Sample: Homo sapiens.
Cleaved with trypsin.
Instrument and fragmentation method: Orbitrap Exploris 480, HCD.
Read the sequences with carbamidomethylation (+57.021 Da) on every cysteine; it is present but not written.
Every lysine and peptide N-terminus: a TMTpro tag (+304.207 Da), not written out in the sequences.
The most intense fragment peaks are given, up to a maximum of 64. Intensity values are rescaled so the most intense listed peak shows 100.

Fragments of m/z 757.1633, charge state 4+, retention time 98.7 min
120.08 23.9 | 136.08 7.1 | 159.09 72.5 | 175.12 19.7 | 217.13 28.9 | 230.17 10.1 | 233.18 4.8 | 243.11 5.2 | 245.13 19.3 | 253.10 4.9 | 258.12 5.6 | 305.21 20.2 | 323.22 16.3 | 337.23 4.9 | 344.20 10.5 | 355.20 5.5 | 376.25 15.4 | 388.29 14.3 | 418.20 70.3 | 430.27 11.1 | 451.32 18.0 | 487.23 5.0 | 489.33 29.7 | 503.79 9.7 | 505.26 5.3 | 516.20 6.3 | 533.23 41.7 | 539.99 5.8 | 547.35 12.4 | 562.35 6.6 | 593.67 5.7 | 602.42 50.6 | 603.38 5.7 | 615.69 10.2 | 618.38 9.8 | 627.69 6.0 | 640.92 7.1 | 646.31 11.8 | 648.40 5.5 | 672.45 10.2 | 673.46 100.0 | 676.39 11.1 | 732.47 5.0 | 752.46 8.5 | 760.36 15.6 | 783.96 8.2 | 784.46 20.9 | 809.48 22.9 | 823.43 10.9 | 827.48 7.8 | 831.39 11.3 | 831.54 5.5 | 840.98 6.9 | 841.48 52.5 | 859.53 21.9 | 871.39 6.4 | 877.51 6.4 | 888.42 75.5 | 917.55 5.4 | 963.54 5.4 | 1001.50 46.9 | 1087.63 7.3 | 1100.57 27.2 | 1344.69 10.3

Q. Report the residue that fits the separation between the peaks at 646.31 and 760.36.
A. The distance between the peaks is 114.05, which fits the residue mass of asparagine (N), 114.04.

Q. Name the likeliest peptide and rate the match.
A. {"AIIAWM(ox)EKNPFVLGANLN(deam)GGER": "99%"}

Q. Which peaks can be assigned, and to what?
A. 120.08 is immonium F; 159.09 is immonium W; 175.12 is y1; 217.13 is int. PF-CO; 243.11 is int. GAN; 245.13 is int. PF; 258.12 is int. AW; 305.21 is whole tag; 344.20 is int. PFV; 376.25 is b1; 418.20 is y4; 489.33 is b2; 516.20 is y5-NH3; 533.23 is y5; 547.35 is int. KN; 562.35 is int. EK; 602.42 is b3; 646.31 is y6; 673.46 is b4; 676.39 is int. EKN; 760.36 is y7; 784.46 is b8^2; 823.43 is int. M(ox)EKN; 831.39 is y8; 831.54 is a5; 841.48 is b9^2; 859.53 is b5; 871.39 is y9-NH3; 888.42 is y9; 963.54 is b11^2; 1001.50 is y10; 1100.57 is y11; 1344.69 is y13

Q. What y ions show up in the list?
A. y1, y4, y5, y6, y7, y8, y9, y10, y11 and y13.